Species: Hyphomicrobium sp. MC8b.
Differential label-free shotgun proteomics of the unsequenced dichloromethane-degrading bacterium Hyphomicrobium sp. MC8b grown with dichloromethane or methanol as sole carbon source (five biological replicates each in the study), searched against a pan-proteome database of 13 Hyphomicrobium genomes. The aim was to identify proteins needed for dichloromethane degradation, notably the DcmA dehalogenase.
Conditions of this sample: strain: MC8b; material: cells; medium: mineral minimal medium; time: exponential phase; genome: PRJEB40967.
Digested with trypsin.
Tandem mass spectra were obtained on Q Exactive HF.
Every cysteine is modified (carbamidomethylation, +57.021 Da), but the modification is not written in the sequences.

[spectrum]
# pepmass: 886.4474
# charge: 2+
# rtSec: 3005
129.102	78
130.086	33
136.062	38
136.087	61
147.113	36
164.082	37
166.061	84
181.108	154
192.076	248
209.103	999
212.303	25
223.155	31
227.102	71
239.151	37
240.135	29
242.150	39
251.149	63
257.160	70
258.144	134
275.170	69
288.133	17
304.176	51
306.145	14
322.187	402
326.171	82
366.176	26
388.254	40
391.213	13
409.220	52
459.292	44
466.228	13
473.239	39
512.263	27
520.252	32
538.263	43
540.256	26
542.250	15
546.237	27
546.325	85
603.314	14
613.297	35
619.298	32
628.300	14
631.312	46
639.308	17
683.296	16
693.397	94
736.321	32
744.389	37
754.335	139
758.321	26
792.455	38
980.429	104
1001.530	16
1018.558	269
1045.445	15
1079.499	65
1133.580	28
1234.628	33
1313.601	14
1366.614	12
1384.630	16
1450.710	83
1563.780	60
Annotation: y1 147.113, y2 275.170, y3 388.254, y4 459.292, y5 546.325, y6 693.397, y14 1563.780, b2 209.103, b10 1079.499, b10^2 540.256, b12 1313.601, b13 1384.630, y1-H2O 129.102, y1-NH3 130.086, y2-H2O 257.160, y2-NH3 258.144, b13-H2O 1366.614, a2 181.108, int(PE) 227.102, int(IQ) 242.150, int(FSA-H2O) 288.133, int(FSA) 306.145
Best hit: AHVSETDPEIFSAIQK
Reliability: fairly confident
Modified residues: none | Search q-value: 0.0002 | Source protein: Serine hydroxymethyltransferase (glyA, N0BCL8) | Order taken from the database: A1-H2, V3-I10